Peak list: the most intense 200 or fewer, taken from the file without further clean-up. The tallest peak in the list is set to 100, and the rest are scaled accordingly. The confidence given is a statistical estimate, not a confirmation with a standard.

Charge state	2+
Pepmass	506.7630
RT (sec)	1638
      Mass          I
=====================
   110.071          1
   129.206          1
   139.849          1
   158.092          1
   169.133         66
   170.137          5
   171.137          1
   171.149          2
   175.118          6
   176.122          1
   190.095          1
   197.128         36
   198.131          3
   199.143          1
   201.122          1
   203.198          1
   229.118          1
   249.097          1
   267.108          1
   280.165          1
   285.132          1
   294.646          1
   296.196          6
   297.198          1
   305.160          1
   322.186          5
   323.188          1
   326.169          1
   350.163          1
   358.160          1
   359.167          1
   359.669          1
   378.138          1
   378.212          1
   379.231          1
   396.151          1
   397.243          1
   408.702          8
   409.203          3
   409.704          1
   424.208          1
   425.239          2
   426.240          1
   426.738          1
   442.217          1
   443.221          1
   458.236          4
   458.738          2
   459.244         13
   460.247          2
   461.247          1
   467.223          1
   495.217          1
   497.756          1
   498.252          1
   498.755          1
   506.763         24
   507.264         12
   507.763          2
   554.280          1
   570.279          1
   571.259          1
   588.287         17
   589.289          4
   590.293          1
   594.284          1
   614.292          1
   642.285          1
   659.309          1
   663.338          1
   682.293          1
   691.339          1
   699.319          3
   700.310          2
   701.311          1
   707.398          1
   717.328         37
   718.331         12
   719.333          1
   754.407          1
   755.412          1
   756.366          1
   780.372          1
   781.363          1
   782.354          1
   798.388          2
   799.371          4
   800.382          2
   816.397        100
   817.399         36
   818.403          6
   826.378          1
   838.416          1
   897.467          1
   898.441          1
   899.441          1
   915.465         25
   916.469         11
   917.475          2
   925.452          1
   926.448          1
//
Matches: {"PVVEEHFR": "secure"}
Mods: none
Formula: C46H69N13O13
Mass error: -2.3 ppm
Intensity explained: 96%
Backbone bonds with an ion: 7 of 7
Protein: Transcription cofactor vestigial-like protein 4 (VGLL4, Q14135)
Position in protein: 207-214
Protein's organism: Homo sapiens
Assigned peaks: Imm-H at 110.071, y1-NH3 at 158.092, a2 at 169.133, a2 iso1 at 170.137, int VV-CO at 171.149, y1 at 175.118, y1 iso1 at 176.122, b2 at 197.128, b2 iso1 at 198.131, int VV at 199.143, int VE-CO at 201.122, int VE at 229.118, int EH-H2O at 249.097, int EH at 267.108, int HF at 285.132, y4(2+) at 294.646, b3 at 296.196, b3 iso1 at 297.198, y2-NH3 at 305.160, y2 at 322.186, y2 iso1 at 323.188, y5-H2O(2+) at 350.163, int VEE at 358.160, int EEH-H2O at 378.138, int EEH at 396.151, a4 at 397.243, y6(2+) at 408.702, y6(2+) iso1 at 409.203, y6(2+) iso2 at 409.704, b4 at 425.239, b4 iso1 at 426.240, y3-NH3 at 442.217, y3-NH3 iso1 at 443.221, y7(2+) at 458.236, y7(2+) iso1 at 458.738, y3 at 459.244, y3 iso1 at 460.247, y3 iso2 at 461.247, int VEEH at 495.217, precursor-H2O(2+) at 497.756, precursor(2+) at 506.763, precursor(2+) iso1 at 507.264, precursor(2+) iso2 at 507.763, b5 at 554.280, y4-H2O at 570.279, y4-NH3 at 571.259, y4 at 588.287, y4 iso1 at 589.289, y4 iso2 at 590.293, b6 at 691.339, y5-H2O at 699.319, y5 at 717.328, y5 iso1 at 718.331, y5 iso2 at 719.333, y6-H2O at 798.388, y6-NH3 at 799.371, y6 at 816.397, y6 iso1 at 817.399, y6 iso2 at 818.403, y7-NH3 at 898.441, y7-NH3 iso1 at 899.441, y7 at 915.465, y7 iso1 at 916.469, y7 iso2 at 917.475

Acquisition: The sample material stems from Homo sapiens. Fragmentation used: HCD.